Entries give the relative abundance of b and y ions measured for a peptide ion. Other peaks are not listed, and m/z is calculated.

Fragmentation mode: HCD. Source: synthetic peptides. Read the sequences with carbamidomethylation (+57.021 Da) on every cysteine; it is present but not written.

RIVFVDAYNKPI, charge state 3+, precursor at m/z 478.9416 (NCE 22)
132.102	2	y1
229.155	18	y2
258.668	2	b4²⁺
270.192	2	b2
308.202	10	b5²⁺
317.682	15	y5²⁺
353.200	11	y6²⁺
357.250	9	y3
365.716	8	b6²⁺
369.261	24	b3
401.235	5	b7²⁺
410.714	8	y7²⁺
471.293	43	y4
516.329	100	b4
603.835	2	b10²⁺
615.398	37	b5
634.356	44	y5
652.362	4	b11²⁺
705.393	18	y6
730.425	52	b6
801.462	25	b7
820.420	29	y7
964.525	2	b8
1078.568	2	b9

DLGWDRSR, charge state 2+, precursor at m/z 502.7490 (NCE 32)
175.119	4	y1
229.118	6	b2
262.151	3	y2
286.140	2	b3
360.183	1	y5²⁺
388.694	9	y6²⁺
418.252	5	y3
445.236	100	y7²⁺
743.347	1	b6
776.380	2	y6
830.379	1	b7

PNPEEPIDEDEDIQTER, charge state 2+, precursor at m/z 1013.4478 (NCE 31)
175.119	6	y1
212.103	51	b2
304.162	3	y2
309.156	3	b3
405.209	7	y3
438.198	16	b4
533.268	12	y4
567.241	33	b5
646.352	20	y5
664.294	2	b6
730.331	23	y12²⁺
761.379	7	y6
777.378	3	b7
794.852	4	y13²⁺
890.421	16	y7
892.405	4	b8
907.900	94	y15²⁺
964.921	4	y16²⁺
1005.448	18	y8
1021.447	1	b9
1134.491	23	y9
1136.474	1	b10
1249.518	24	y10
1362.602	6	y11
1380.544	1	b12
1459.655	100	y12
1588.697	10	y13
1814.793	8	y15

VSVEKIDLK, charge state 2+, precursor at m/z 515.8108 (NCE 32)
147.113	29	y1
187.108	34	b2
260.197	100	y2
286.176	2	b3
373.226	3	y6²⁺
375.224	9	y3
415.219	8	b4
422.761	25	y7²⁺
466.277	65	y8²⁺
488.308	12	y4
543.314	3	b5
616.403	19	y5
656.398	7	b6
745.445	36	y6
771.425	43	b7
844.514	31	y7
884.509	3	b8
931.546	30	y8

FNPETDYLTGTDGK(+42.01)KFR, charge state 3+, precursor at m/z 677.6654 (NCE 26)
262.119	22	b2
339.208	2	y5²⁺
475.756	2	y8²⁺
526.280	4	y9²⁺
582.822	4	y10²⁺
664.354	8	y11²⁺
721.867	7	y12²⁺
772.391	24	y13²⁺
836.912	10	y14²⁺
885.439	100	y15²⁺
893.484	1	y7
950.505	6	y8
1051.553	9	y9
1164.637	4	y10

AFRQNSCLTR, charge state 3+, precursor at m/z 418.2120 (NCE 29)
175.119	45	y1
195.129	1	y3²⁺
219.113	7	b2
252.140	1	b4²⁺
275.144	7	y4²⁺
276.167	63	y2
309.161	4	b5²⁺
352.677	17	b6²⁺
375.214	14	b3
389.251	100	y3
503.272	20	b4
517.762	65	y8²⁺
549.281	72	y4
591.296	69	y9²⁺
617.315	32	b5
636.313	24	y5
704.347	17	b6
750.356	5	y6
864.378	3	b7
878.415	3	y7

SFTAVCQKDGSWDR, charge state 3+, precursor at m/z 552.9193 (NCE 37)
175.119	53	y1
235.108	33	b2
290.146	8	y2
336.155	9	b3
432.204	9	y7²⁺
476.225	9	y3
496.233	2	y8²⁺
563.257	9	y4
576.249	65	y9²⁺
620.279	100	y5
625.783	29	y10²⁺
661.301	15	y11²⁺
711.825	22	y12²⁺
735.306	88	y6
863.401	62	y7
991.459	41	y8
1151.490	45	y9
1250.558	7	y10

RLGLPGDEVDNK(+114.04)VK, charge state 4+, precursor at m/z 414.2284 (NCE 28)
147.113	19	y1
246.181	18	y2
327.214	67	b3
405.539	2	y10³⁺
440.298	100	b4
488.319	11	y3
559.278	3	y9²⁺
594.372	3	b6
602.362	17	y4
607.804	34	y10²⁺
709.399	4	b7
717.389	27	y5
816.457	11	y6
838.442	7	b8
945.500	3	y7
1060.527	4	y8
1117.548	5	y9

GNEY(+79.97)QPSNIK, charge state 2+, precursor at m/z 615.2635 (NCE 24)
147.113	8	y1
172.072	18	b2
260.197	9	y2
301.114	15	b3
374.240	6	y3
461.272	4	y4
529.731	26	y8²⁺
544.144	19	b4
558.325	100	y5
586.753	8	y9²⁺
672.203	21	b5
686.383	25	y6
856.287	1	b7
929.413	37	y7
970.330	2	b8
1058.455	13	y8
1083.414	4	b9

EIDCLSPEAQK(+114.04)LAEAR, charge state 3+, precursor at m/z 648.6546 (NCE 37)
175.119	28	y1
243.134	15	b2
246.156	79	y2
358.161	6	b3
375.199	34	y3
401.233	4	y6²⁺
446.236	94	y4
500.780	11	y8²⁺
518.192	6	b4
559.320	100	y5
565.302	3	y9²⁺
613.828	82	y10²⁺
631.276	3	b5
657.344	16	y11²⁺
801.458	76	y6
929.516	54	y7
1000.553	91	y8
1129.596	38	y9
1226.649	95	y10
1313.681	39	y11
1426.765	6	y12

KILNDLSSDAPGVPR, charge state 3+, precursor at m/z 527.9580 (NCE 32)
175.119	2	y1
242.186	2	b2
263.161	69	y5²⁺
272.172	10	y2
298.679	3	y6²⁺
349.216	1	b6²⁺
355.270	4	b3
371.240	3	y3
392.732	4	b7²⁺
428.262	31	y4
469.313	1	b4
525.314	100	y5
584.340	20	b5
596.352	11	y6
697.424	11	b6
711.378	6	y7
784.456	5	b7
798.410	5	y8
871.488	2	b8
885.442	5	y9
986.515	19	b9
1057.552	5	b10

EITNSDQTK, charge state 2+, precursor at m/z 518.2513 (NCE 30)
147.113	15	y1
243.134	21	b2
248.160	11	y2
376.219	5	y3
397.188	11	y7²⁺
491.246	19	y4
578.278	50	y5
692.321	47	y6
793.369	100	y7